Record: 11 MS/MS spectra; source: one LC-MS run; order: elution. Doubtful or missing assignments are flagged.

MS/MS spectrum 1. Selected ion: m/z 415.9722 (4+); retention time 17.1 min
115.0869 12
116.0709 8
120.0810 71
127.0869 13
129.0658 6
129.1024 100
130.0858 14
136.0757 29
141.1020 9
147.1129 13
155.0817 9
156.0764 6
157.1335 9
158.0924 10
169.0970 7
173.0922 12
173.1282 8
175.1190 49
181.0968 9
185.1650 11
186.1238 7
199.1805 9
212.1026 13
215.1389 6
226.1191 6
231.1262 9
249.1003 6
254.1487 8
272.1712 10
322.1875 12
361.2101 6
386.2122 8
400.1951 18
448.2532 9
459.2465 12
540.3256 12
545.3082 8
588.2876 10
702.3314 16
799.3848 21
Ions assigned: 175.1190 (y1 +R), 322.1875 (y2 +F), 459.2465 (y3 +H), 588.2876 (y4 +E), 702.3314 (y5 +N), 799.3848 (y6 +P), 400.1951 (y6++), 158.0924 (y1-NH3), 129.1024 (a1), 212.1026 (internal PN), 120.0810 (F immonium)
Likeliest peptide: (cam)-VKHNNVIPNEHFR
Probability correct: 0.25
Next best: VK(cam)HNNVIPNEHFR (prob. 0.25); VKH(cam)NNVIPNEHFR (prob. 0.20); anything else (prob. 0.30)
Positional isomers that this scan does not fully resolve.

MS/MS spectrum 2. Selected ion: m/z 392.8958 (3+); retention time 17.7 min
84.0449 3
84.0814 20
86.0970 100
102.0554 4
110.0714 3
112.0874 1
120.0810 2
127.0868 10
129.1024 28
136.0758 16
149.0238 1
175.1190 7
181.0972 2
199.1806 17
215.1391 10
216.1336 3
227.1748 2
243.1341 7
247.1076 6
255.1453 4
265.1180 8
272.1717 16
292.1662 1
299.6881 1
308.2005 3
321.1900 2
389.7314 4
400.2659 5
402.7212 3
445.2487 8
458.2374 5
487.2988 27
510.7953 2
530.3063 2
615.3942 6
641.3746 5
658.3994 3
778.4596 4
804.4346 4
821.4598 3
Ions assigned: none made
Likeliest peptide: no confident match

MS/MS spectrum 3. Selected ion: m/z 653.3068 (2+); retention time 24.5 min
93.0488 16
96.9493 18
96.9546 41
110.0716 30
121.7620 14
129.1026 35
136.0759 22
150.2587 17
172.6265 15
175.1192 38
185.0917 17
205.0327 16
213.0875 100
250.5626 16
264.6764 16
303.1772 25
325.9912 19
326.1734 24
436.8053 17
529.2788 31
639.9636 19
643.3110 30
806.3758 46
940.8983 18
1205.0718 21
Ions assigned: 175.1192 (y1 +R), 303.1772 (y3 +AG), 529.2788 (y5 +PE), 643.3110 (y6 +N), 806.3758 (y7 +Y), 326.1734 (internal PDI), 136.0759 (Y immonium)
Likeliest peptide: SSPDIYNPEAGR
Probability correct: 0.90

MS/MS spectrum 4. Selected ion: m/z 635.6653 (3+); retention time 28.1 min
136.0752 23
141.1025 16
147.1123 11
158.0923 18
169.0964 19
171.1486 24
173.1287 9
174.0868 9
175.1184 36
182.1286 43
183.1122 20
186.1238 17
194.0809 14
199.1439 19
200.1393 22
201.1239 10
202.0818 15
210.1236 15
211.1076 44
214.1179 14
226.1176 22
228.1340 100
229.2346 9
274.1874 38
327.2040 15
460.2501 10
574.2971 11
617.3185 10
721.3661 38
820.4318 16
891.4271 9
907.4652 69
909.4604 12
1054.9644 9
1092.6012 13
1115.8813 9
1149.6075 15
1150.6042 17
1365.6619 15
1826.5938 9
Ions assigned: 175.1184 (y1 +R), 274.1874 (y2 +V), 460.2501 (y4 +GE), 574.2971 (y5 +N), 721.3661 (y6 +F), 820.4318 (y7 +V), 907.4652 (y8 +S), 1092.6012 (y9 +K(cam)), 1149.6075 (y10 +G), 1365.6619 (y12 +SE), 228.1340 (b2 +VQ), 327.2040 (b3 +V), 158.0923 (y1-NH3), 210.1236 (b2-H2O), 211.1076 (b2-NH3), 200.1393 (a2), 171.1486 (internal VV-CO), 174.0868 (internal NS-CO), 186.1238 (internal VN-CO), 199.1439 (internal VV), 202.0818 (internal NS), 214.1179 (internal VN), 1150.6042 (y10 iso1)
Likeliest peptide: VQVVNSEGK(cam)SVFNGEVR
Probability correct: 0.70
Next best: anything else (prob. 0.30)

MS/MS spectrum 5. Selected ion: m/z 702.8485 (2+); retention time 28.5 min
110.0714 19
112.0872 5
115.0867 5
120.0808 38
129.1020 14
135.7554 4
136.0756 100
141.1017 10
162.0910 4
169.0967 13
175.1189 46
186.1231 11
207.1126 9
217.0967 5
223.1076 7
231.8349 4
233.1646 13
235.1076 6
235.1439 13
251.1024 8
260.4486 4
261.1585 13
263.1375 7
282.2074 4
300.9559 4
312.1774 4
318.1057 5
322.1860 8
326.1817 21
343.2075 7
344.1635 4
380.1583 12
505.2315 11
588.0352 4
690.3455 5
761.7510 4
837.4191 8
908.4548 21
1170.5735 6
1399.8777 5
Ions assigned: 175.1189 (y1 +R), 505.2315 (y4 +TND), 690.3455 (y5 +K(cam)), 837.4191 (y6 +F), 908.4548 (y7 +A), 1170.5735 (y9 +YV), 235.1076 (b2 +FS), 217.0967 (b2-H2O), 380.1583 (b3-H2O), 207.1126 (a2), 223.1076 (internal SY-CO), 235.1439 (internal YV-CO), 251.1024 (internal SY), 263.1375 (internal YV), 112.0872 (R-NH3 immonium), 120.0808 (F immonium), 136.0756 (Y immonium)
Likeliest peptide: FSYVAFK(cam)TNDR
Probability correct: 0.75
Next best: anything else (prob. 0.25)

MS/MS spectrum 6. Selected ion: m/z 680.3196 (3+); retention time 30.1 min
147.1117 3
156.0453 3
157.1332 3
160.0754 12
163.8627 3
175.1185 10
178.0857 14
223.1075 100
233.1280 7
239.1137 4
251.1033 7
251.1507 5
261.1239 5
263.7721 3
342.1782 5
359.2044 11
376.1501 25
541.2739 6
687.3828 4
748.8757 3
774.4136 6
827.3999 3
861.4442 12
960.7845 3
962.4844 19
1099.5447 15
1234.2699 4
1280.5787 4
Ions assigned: 175.1185 (y1 +R), 359.2044 (y3 +PS), 687.3828 (y6 +LSQ), 774.4136 (y7 +S), 861.4442 (y8 +S), 962.4844 (y9 +T), 1099.5447 (y10 +H), 251.1033 (b2 +SY), 342.1782 (y3-NH3), 541.2739 (y10-H2O++), 223.1075 (a2), 233.1280 (internal PY-CO), 239.1137 (internal HT), 251.1507 (internal IH), 261.1239 (internal PY), 376.1501 (internal PYD)
Likeliest peptide: SYGGSPYDIHTSSLSQPSR
Probability correct: 0.90

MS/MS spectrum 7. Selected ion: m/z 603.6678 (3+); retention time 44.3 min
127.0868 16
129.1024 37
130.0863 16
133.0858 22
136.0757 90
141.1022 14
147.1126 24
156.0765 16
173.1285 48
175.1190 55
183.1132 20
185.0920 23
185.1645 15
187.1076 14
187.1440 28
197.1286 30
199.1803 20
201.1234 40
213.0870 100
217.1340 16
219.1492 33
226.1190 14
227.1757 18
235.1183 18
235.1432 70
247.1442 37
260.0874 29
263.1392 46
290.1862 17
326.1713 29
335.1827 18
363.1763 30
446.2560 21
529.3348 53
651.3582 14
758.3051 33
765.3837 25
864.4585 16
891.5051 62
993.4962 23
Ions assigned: 147.1126 (y1 +K), 529.3348 (y5), 891.5051 (y9), 446.2560 (y9++), 201.1234 (b2 +LS), 129.1024 (y1-H2O), 130.0863 (y1-NH3), 183.1132 (b2-H2O), 173.1285 (a2), 226.1190 (internal PAG), 260.0874 (internal SGD), 363.1763 (internal PAGH)
Likeliest peptide: LSSGDVFVIPAGHP(ox)VAVK
Probability correct: 0.35
Next best: anything else (prob. 0.65)

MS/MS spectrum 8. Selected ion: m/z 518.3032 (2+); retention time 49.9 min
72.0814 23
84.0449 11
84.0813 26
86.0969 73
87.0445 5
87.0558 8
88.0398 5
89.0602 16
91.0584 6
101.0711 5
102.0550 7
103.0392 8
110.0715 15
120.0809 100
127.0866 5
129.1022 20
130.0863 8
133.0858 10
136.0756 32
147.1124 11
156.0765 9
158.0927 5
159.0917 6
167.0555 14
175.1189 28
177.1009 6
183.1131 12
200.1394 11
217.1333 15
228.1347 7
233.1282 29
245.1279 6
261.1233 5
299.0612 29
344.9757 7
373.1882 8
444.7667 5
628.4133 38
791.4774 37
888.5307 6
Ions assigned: 175.1189 (y1 +R), 628.4133 (y6), 791.4774 (y7 +Y), 888.5307 (y8 +P), 444.7667 (y8++), 245.1279 (b2 +FP), 158.0927 (y1-NH3), 217.1333 (a2), 228.1347 (internal GGI), 233.1282 (internal PY-CO), 261.1233 (internal PY), 86.0969 (L/I immonium), 120.0809 (F immonium), 136.0756 (Y immonium)
Likeliest peptide: FPYGGIILR
Probability correct: 0.98

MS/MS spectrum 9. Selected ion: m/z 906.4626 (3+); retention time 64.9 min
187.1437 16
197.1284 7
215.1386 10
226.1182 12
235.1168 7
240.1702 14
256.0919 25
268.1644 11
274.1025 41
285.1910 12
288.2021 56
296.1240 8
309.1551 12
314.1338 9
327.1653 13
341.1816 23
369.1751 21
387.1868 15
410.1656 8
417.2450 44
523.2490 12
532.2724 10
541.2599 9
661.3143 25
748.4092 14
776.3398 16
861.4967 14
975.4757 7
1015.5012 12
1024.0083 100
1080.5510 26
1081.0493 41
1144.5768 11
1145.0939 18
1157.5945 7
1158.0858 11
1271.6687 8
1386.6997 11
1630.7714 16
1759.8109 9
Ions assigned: 288.2021 (y2 +LR), 532.2724 (y4 +ED), 661.3143 (y5 +E), 776.3398 (y6 +D), 274.1025 (b3 +GDT), 387.1868 (b4 +I), 1158.0858 (b21++), 1157.5945 (y20-NH3++), 256.0919 (b3-H2O), 369.1751 (b4-H2O), 226.1182 (internal PAG), 327.1653 (internal PAGT)
Likeliest peptide: GDTIK(cam)LPAGTIGYLVNRDDEEDLR
Probability correct: 0.25
Next best: GDTIKLPAGTIGYLVNRD(cam)DEEDLR (prob. 0.05); anything else (prob. 0.70)
Positional isomers that this scan does not fully resolve.

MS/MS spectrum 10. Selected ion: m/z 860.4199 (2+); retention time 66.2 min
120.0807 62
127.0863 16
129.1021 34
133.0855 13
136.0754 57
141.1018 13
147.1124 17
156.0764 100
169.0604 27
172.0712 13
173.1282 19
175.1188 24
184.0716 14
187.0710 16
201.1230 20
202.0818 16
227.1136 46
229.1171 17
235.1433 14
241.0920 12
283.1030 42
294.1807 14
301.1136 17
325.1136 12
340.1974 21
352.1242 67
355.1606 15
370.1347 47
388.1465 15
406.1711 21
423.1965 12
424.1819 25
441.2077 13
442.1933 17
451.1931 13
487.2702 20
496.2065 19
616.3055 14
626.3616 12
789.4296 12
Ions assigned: 156.0764 (y1 +H), 227.1136 (y2 +A), 340.1974 (y3 +L), 487.2702 (y4 +F), 616.3055 (y5 +E), 187.0710 (b2 +EG), 301.1136 (b3 +N), 388.1465 (b4 +S), 169.0604 (b2-H2O), 283.1030 (b3-H2O), 370.1347 (b4-H2O), 172.0712 (internal GN), 173.1282 (internal LS-CO), 184.0716 (internal NS-H2O), 201.1230 (internal LS), 202.0818 (internal NS), 229.1171 (internal VE), 406.1711 (internal SGFN), 120.0807 (F immonium)
Likeliest peptide: EGNSVLSGFNVEFLAH
Probability correct: 0.99

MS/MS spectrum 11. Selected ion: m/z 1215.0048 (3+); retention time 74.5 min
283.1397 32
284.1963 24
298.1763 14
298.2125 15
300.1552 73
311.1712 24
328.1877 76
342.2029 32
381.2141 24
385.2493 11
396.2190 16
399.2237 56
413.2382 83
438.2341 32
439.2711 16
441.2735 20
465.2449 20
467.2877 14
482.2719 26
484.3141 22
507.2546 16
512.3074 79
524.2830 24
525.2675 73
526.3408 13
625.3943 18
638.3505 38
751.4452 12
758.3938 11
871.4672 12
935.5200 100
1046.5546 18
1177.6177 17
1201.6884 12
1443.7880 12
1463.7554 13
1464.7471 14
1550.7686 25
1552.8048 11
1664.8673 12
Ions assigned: 381.2141 (y3 +FSK), 438.2341 (y4 +G), 525.2675 (y5 +S), 638.3505 (y6 +L), 751.4452 (y7 +I), 328.1877 (b3 +VLD), 441.2735 (b4 +L), 512.3074 (b5 +A), 625.3943 (b6 +L), 507.2546 (y5-H2O), 311.1712 (y6-NH3++), 1550.7686 (y15-NH3), 484.3141 (a5), 283.1397 (internal PGQ), 298.2125 (internal LAL), 300.1552 (internal DLA), 342.2029 (internal LDL), 413.2382 (internal LDLA), 524.2830 (internal PGQLQ)
Likeliest peptide: VLDLALPVNRPGQLQSFLLSGSQNQQSILSGFSK picked at isotope +1
Probability correct: 0.75
Next best: VLDLALPVNRPGQLQSFLLSGSQN(deam)QQSILSGFSK (prob. 0.05); anything else (prob. 0.20)
The 1 Da shift has two readings: isotope or deamidation.

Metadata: Enzyme used for proteolysis: trypsin. Fragmentation method: HCD.